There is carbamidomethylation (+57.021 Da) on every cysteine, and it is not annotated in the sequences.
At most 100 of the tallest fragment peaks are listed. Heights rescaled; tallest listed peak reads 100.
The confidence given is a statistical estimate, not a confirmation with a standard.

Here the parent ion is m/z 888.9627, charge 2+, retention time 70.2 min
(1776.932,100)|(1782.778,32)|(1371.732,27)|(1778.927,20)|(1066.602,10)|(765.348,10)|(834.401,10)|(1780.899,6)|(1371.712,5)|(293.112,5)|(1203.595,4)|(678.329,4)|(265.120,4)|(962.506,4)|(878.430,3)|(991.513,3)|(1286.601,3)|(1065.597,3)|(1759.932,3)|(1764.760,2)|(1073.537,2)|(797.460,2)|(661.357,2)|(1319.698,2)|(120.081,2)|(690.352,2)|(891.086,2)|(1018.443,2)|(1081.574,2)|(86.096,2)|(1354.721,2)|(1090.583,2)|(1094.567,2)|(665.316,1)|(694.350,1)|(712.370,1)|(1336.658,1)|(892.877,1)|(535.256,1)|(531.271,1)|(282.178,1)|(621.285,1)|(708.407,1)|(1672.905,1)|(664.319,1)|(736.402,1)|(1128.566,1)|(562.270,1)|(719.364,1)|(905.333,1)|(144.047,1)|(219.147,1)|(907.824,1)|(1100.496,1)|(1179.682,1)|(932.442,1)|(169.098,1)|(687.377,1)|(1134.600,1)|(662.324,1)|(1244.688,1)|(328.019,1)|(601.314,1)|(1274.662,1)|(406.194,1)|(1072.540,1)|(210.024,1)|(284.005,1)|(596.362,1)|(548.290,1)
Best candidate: EYIPAIQKGIEEQMK (0.99)
Precursor error: -1.1 ppm; Share of listed intensity explained: 20%; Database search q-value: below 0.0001; Source protein: Elongation factor G (fusA, Q3K5Y5); Location: 546-560; Taxon: Pseudomonas fluorescens; Stretches of unproven order: E1-Y2, A5-I6, G9-E11, Q13-K15
Marked peaks:
86.10	imm(L/I)
265.12	a2
293.11	b2
406.19	b3
535.26	y4
687.38	b6
834.40	y7
962.51	y8
1072.54	y9-H2O
1073.54	y9-NH3
1274.66	y11
1354.72	y12-NH3
1371.71	b12
1371.73	y12

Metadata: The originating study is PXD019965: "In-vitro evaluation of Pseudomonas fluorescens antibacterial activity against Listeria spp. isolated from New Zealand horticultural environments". The sample under study is from Pseudomonas fluorescens. Recorded for this sample: material: cells; medium: BHI broth; time: 24 h growth; extract: whole-cell lysate, tryptic digest. Proteins were subjected to digestion with trypsin. Tandem mass spectra were obtained on TripleTOF 6600.